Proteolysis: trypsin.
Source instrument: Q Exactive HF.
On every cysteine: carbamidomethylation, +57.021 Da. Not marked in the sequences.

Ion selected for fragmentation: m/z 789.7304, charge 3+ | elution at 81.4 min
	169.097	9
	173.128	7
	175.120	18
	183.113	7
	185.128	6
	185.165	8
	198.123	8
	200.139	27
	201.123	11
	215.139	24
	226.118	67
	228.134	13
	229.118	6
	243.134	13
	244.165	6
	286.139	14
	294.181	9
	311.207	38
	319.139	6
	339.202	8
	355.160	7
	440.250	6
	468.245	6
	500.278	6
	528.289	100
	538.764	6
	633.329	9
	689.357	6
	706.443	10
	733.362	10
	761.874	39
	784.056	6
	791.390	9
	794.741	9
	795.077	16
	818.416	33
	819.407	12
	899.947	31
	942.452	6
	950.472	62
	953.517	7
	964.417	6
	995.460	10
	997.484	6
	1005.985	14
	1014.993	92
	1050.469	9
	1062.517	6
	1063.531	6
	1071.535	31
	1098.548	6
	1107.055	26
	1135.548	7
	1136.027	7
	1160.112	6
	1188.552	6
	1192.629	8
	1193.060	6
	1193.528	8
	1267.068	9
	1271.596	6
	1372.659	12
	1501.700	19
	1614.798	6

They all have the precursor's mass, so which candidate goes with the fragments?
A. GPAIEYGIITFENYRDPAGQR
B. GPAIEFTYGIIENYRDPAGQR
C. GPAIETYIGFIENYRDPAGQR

C

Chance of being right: 99%
What each peak is: y1 +R (175.120); y5 (528.289); y9(2+) (538.764); y12(2+) +FIE (733.362); y13(2+) +G (761.874); y14(2+) +I (818.416); y15(2+) +Y (899.947); y16(2+) +T (950.472); y17(2+) +E (1014.993); y18(2+) +I (1071.535); y19(2+) +A (1107.055); b3 +GPA (226.118); b4 +I (339.202); b5 +E (468.245); y17-H2O(2+) (1005.985); y19-NH3(2+) (1098.548); a3 (198.123); a4 (311.207); a5 (440.250); parent-NH3(3+) (784.056); PA internal (169.097); AI internal (185.128); IE-CO internal (215.139); IE internal (243.134)